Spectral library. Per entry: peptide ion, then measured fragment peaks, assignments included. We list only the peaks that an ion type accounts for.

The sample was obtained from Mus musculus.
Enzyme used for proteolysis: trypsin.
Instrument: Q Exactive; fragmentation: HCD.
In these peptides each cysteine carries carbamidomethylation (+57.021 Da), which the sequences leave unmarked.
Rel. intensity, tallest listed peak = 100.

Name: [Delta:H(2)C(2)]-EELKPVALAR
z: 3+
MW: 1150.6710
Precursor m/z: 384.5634
<84.045, 17> E-H2O immonium
<84.081, 44> K-NH3 immonium
<86.096, 63> L/I immonium
<102.055, 18> E immonium
<112.087, 9> R-NH3 immonium
<128.070, 28> a1+
<143.117, 7> internal VA-CO
<156.065, 2> b1+
<157.133, 12> internal AL-CO
<158.092, 11> y1-NH3+
<169.133, 37> internal PV-CO
<171.112, 2> internal VA
<175.118, 44> y1+
<185.128, 10> internal AL
<197.127, 10> internal PV
<229.129, 17> y2-NH3+
<242.185, 11> internal LK
<246.155, 37> y2+
<256.164, 4> internal ALA
<257.112, 51> a2+
<268.164, 5> internal PVA
<285.107, 56> b2+
<312.174, 5> b5++
<313.701, 9> y6++
<342.213, 3> y3-NH3+
<359.239, 36> y3+
<396.258, 2> internal KPVA
<398.191, 10> b3+
<413.249, 4> y4-NH3+
<430.276, 100> y4+
<508.276, 8> b4-H2O+
<529.344, 27> y5+
<605.327, 7> b5-H2O+
<623.338, 3> b5+
<626.396, 47> y6+
Est. probability: 90%